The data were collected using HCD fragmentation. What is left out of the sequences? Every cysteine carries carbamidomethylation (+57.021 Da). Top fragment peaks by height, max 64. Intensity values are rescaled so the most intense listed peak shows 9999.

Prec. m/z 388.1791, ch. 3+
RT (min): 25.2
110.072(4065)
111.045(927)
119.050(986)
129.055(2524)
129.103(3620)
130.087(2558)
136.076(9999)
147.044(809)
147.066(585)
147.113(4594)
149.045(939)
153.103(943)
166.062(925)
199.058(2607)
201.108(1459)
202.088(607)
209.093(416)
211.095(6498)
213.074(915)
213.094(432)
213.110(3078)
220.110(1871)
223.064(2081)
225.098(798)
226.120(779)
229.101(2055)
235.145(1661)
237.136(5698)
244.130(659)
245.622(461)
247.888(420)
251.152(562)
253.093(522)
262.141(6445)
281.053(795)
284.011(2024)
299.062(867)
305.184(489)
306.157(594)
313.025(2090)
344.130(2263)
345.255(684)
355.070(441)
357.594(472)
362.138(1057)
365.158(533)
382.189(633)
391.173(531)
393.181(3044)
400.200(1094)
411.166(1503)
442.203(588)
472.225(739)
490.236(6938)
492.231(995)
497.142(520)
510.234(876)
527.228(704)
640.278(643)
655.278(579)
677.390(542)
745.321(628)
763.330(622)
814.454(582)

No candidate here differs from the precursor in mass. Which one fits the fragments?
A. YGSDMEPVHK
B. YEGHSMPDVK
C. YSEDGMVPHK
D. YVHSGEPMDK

(D)

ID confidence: almost certain
Peaks accounted for:
y1 147.113
y2 262.141
y3 393.181
y4 490.236
y4^2 245.622
y7 763.330
b3 400.200
y1-H2O 129.103
y1-NH3 130.087
y2-H2O 244.130
y4-H2O 472.225
y7-H2O 745.321
b3-H2O 382.189
b6-H2O 655.278
a2 235.145
internal-PM-CO 201.108
internal-HS 225.098
internal-PM 229.101
internal-VH 237.136
internal-PMD 344.130
internal-HSGE 411.166
H immonium 110.072
Y immonium 136.076